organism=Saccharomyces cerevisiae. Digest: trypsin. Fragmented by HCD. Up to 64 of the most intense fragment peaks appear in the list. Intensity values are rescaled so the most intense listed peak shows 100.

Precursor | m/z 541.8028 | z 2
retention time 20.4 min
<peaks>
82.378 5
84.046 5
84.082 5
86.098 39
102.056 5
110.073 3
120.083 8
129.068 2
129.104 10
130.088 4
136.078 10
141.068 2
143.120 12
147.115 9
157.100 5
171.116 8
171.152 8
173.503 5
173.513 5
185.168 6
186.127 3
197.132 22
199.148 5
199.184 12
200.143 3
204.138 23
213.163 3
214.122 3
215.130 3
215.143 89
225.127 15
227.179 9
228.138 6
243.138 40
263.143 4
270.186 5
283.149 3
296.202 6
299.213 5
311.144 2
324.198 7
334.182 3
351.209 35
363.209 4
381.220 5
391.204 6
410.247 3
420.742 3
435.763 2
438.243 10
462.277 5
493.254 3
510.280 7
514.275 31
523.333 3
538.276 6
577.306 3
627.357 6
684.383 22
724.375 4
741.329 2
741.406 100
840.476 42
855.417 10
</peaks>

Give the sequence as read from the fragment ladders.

Neutral precursor mass: 1081.591 Da, from m/z 541.8028 at charge 2+.

In the y series, reading runs from the C-terminus and begins at water plus a proton (19.018):
y1 147.115: +128.097 = K
y2 204.138: +57.023 = G
y3 351.209: +147.071 = F
y4 514.275: +163.066 = Y
y5 627.357: +113.082 = L/I
y6 684.383: +57.026 = G
y7 741.406: +57.023 = G
y8 840.476: +99.070 = V
From the final y ion to the full peptide (MH+): 242.12 = a gap, perhaps E + L/I, or K + N

The steps fix [gap 242.12]VGGLYFGK, where a mass stands for residues that they leave open. Mass does not tell L from I, so L stands for either.

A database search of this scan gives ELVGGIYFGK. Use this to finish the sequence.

242.12 Da is EL, whose residues add up to 242.127.
Total: 1081.581 Da calculated, 1081.591 Da from the precursor.

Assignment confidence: firm, 99%
Assigned peaks: 84.05 is Imm-E-H2O, 84.08 is Imm-K-NH3, 86.10 is Imm-L/I, 102.06 is a1, 120.08 is Imm-F, 129.10 is y1-H2O, 130.09 is y1-NH3, 136.08 is Imm-Y, 143.12 is int. GI-CO, 147.12 is y1, 157.10 is int. VG, 171.12 is int. GI, 185.17 is int. LV-CO, 186.13 is y2-H2O, 204.14 is y2, 213.16 is int. LV, 214.12 is int. VGG, 215.14 is a2, 225.13 is b2-H2O, 228.14 is int. GGI, 243.14 is b2, 270.19 is int. LVG, 283.15 is int. YF-CO, 311.14 is int. YF, 324.20 is b3-H2O, 334.18 is y3-NH3, 351.21 is y3, 381.22 is b4-H2O, 391.20 is int. GGIY, 420.74 is y8 2+, 438.24 is b5-H2O, 514.28 is y4, 627.36 is y5, 684.38 is y6, 724.38 is y7-NH3, 741.41 is y7, 840.48 is y8